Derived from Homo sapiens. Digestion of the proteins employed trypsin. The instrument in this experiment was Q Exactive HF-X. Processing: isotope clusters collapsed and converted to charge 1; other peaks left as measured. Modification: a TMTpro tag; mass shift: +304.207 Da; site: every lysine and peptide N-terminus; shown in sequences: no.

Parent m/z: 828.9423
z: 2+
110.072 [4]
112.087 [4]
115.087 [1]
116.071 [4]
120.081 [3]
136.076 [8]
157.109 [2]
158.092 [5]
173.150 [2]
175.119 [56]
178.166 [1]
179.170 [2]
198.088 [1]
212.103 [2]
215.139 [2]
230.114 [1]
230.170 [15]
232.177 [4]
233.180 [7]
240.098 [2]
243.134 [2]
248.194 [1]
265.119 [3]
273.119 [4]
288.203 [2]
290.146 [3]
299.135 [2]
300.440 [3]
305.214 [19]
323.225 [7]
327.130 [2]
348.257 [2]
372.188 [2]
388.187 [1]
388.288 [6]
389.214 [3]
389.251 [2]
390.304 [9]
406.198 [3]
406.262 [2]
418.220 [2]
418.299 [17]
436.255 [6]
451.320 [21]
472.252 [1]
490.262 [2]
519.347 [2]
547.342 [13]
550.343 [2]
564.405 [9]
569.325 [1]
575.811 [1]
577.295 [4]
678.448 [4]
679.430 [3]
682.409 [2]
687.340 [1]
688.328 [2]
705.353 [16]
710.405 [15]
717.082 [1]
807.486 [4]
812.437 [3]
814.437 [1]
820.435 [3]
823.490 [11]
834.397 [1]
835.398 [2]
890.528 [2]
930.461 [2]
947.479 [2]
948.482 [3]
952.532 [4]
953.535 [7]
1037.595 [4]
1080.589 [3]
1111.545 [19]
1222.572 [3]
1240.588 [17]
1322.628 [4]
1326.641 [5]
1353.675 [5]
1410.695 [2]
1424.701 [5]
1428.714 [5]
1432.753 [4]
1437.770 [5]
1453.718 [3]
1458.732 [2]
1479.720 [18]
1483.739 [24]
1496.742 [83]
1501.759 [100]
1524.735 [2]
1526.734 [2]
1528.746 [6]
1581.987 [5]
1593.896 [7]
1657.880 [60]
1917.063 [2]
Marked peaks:
y1 +R: 175.119
y2 +D: 290.146
y3 +V: 389.214
y4 +T: 490.262
y5 +S: 577.295
y6 +Q: 705.353
y7 +E: 834.397
y8 +L: 947.479
b1 +I: 418.299
b2 +E: 547.342
b3 +Y: 710.405
b4 +L: 823.490
b5 +E: 952.532
b6 +Q: 1080.589
y1-H2O: 157.109
y1-NH3: 158.092
y2-NH3: 273.119
y3-NH3: 372.188
y4-H2O: 472.252
y6-H2O: 687.340
y6-NH3: 688.328
y8-NH3: 930.461
a1: 390.304
a2: 519.347
a3: 682.409
parent-NH3++: 820.435
int. EYL-H2O: 388.187
int. EYL: 406.198
imm(R-NH3): 112.087
imm(Y): 136.076
tag ion: 305.214
Best hit: IEYLEQSTVDR
Certainty: firm
Not ruled out: -
Modifications: only the fixed ones
Molecular formula: C66[13C]7H118N16[15N]2O25
Precursor error: +0.6 ppm
Matched intensity: 29%
Bond coverage: 10 of 10
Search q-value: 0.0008
Organism: Homo sapiens
Order not fixed by the main ion series: none